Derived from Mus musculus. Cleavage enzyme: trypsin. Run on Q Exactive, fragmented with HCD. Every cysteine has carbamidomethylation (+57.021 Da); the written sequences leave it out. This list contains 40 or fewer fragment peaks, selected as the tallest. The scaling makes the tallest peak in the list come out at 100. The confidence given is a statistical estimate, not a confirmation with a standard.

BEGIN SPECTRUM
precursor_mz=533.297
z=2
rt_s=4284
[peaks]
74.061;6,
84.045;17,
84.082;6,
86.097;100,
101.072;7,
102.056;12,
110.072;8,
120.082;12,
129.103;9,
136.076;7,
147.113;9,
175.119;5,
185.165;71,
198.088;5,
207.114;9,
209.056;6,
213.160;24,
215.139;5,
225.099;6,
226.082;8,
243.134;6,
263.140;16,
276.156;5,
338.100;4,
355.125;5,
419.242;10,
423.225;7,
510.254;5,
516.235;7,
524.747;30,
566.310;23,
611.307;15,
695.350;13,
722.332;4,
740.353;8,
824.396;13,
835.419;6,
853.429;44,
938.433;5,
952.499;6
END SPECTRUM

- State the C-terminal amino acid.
  The residue is lysine (K).

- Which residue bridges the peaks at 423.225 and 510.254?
  Measured gap 87.029 versus residue mass 87.032: a match to serine (S).

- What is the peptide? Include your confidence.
  IVLETSFEK - secure, 99%

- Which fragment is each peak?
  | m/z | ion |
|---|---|
| 86.10 | imm(L/I) |
| 185.17 | a2 |
| 853.43 | y7 |
| 213.16 | b2 |
| 84.05 | imm(E-18) |
| 611.31 | y5 |
| 102.06 | imm(E) |
| 120.08 | imm(F) |
| 147.11 | y1 |
| 129.10 | y1-18 |
| 740.35 | y6 |
| 423.23 | y3 |
| 952.50 | y8 |
| 835.42 | y7-18 |
| 84.08 | imm(K-17) |
| 74.06 | imm(T) |
| 243.13 | internal LE |
| 510.25 | y4 |
| 276.16 | y2 |
| 215.14 | internal LE-28 |
| 722.33 | y6-18 |